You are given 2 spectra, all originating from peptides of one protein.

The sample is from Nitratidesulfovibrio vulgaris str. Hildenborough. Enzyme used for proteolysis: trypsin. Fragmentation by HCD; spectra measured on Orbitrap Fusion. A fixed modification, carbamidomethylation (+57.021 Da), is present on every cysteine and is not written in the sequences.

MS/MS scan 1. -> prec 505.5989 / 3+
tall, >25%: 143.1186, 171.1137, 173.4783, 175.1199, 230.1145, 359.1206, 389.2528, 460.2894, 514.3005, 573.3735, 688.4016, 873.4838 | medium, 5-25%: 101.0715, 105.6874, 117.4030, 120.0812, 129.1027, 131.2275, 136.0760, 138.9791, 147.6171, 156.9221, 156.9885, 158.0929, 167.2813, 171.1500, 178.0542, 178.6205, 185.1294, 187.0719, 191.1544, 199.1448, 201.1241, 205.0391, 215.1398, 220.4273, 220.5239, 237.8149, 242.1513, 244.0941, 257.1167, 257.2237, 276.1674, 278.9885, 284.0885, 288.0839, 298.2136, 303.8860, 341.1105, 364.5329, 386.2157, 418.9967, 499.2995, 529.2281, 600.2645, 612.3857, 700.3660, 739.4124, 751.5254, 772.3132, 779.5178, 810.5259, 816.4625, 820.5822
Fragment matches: y4 460.2894 | a2 143.1186 | y6 688.4016 | y8 873.4838 | y5 573.3735 | y3 389.2528 | b2 171.1137 | y1 175.1199 | internal ADGD 359.1206 | b6 529.2281 | y7 816.4625 | y1-NH3 158.0929 | y2 276.1674 | internal DGD 288.0839 | b3 242.1513 | internal LA 185.1294 | internal AD 187.0719 | internal QD 244.0941 | Imm-Q 101.0715 | internal LT 215.1398
ID: AVADGDLGQDLALTR
ID confidence: 99%
Probable co-eluting peptide: VVVVLLPGGR [z=2] - b2 199.1448 | b3 298.2136 | y4 386.2157 | y5 499.2995 | y6 612.3857 | y8 810.5259

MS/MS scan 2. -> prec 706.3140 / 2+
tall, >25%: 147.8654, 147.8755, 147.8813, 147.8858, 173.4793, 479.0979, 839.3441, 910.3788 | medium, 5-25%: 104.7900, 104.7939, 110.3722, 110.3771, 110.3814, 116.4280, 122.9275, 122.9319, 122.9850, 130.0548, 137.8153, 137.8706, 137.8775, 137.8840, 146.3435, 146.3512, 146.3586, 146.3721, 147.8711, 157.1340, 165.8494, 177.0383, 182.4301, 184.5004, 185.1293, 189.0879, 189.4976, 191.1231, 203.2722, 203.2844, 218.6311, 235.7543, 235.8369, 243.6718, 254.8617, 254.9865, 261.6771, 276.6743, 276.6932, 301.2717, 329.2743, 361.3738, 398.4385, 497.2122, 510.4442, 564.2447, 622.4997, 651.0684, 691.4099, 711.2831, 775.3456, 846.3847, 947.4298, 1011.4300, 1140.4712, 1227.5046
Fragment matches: y8 839.3441 | y9 910.3788 | y10 1011.4300 | y8-CH4SO 775.3456 | b2 185.1293 | y12 1227.5046 | y5 564.2447 | a2 157.1340 | y10-CH4SO 947.4298 | y9-CH4SO 846.3847 | y6 711.2831 | y10-H2O²⁺ 497.2122 | y11 1140.4712
ID: IASETAGAM(+15.99)GECAK
ID confidence: 99%

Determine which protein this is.
Methyl-accepting chemotaxis protein (DVU_0608, Q72EH0).

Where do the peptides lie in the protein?
AVADGDLGQDLALTR (319-333), IASETAGAMGECAK (642-655).

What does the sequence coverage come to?
A total of 29 of 677 residues (4%).